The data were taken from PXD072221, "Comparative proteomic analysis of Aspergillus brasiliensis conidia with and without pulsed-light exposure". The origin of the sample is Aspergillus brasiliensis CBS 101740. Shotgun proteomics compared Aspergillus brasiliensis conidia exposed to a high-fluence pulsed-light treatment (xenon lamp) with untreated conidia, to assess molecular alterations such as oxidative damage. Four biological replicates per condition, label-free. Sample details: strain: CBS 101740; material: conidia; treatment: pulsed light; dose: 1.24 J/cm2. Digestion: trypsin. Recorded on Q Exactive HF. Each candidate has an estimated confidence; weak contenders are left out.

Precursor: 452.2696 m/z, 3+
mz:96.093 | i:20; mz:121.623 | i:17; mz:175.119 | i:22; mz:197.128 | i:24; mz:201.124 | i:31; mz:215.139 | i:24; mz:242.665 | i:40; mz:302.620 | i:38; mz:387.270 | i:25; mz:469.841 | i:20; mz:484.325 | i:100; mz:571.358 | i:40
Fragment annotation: y1 = 175.119, y3 = 387.270, y4 = 484.325, y4^2 = 242.665, y5 = 571.358, b2 = 215.139, b2-H2O = 197.128, internal IS = 201.124
Ranked matches:
  LTLVEDISPIVR: 90%
Chemical formula: C61H107N15O19; Calculated mass: 1353.7868 Da; Intensity explained: 76%; Bonds covered: 5 of 11; From protein: Short-chain dehydrogenase (ASPBRDRAFT_130005, A0A1L9UE14); Organism: Aspergillus brasiliensis; Measured neutral mass: 1353.787 Da